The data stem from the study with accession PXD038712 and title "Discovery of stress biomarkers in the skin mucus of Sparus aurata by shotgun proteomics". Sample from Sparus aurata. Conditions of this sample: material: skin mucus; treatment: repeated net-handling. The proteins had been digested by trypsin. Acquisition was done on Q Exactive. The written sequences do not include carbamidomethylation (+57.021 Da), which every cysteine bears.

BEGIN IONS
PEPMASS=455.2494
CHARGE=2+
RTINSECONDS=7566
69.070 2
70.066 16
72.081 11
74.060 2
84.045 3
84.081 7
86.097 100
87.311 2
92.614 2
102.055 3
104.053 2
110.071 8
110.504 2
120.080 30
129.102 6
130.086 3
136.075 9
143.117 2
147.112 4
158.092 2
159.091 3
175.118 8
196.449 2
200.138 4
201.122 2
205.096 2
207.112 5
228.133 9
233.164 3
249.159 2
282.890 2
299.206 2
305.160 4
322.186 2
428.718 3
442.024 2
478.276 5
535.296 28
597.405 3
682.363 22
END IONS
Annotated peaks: 72.081 imm(V), 86.097 imm(L/I), 120.080 imm(F), 158.092 y1-17, 175.118 y1, 200.138 a3, 205.096 int. FG, 228.133 b3, 305.160 y2-17, 322.186 y2, 478.276 y4, 535.296 y5, 682.363 y6
Proposed peptide: GGIFGGVFR
Est. probability: 99%
Other contenders: none
Modifications: none
Molecular formula: C43H64N12O10
Monoisotopic mass: 908.4868 Da
Explained intensity: 69%
Bond coverage: 5 of 8
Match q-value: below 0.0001
Species: Sparus aurata
Observed mass: 908.484 Da
Stretches of unproven order: G1-I3, G6-V7